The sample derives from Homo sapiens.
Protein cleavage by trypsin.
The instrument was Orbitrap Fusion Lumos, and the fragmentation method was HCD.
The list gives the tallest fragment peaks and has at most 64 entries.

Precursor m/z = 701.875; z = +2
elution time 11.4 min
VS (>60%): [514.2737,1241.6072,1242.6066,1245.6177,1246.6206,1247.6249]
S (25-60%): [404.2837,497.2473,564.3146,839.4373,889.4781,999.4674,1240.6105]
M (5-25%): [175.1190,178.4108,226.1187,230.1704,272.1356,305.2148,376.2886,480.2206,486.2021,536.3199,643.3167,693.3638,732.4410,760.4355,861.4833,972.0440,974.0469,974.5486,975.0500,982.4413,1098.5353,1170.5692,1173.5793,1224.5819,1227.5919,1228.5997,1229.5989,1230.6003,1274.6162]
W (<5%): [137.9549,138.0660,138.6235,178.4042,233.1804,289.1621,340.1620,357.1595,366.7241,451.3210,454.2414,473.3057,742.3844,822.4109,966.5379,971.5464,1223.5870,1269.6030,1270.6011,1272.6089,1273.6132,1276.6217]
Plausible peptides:
1. (tmtpro)-VC(cam)PVEPQNR (0.99)
Matched intensity: 42%
Bonds covered: 7 of 8
Source protein: Phosphoserine aminotransferase (PSAT1, Q9Y617)
Position in protein: 290-298
Species: Homo sapiens
Order not shown by the fragments: P6-Q7
Ion assignments: 175.1190: y1, 272.1356: y2-NH3, 289.1621: y2, 305.2148: tag ion, 340.1620: internal-PQN, 357.1595: internal-C(cam)PV, 376.2886: a1, 404.2837: b1, 486.2021: internal-C(cam)PVE, 497.2473: y4-NH3, 514.2737: y4, 536.3199: a2, 564.3146: b2, 643.3167: y5, 693.3638: precursor-NH3²⁺, 732.4410: a4, 742.3844: y6, 760.4355: b4, 822.4109: y7-NH3, 839.4373: y7, 861.4833: a5, 889.4781: b5, 982.4413: y8-NH3, 999.4674: y8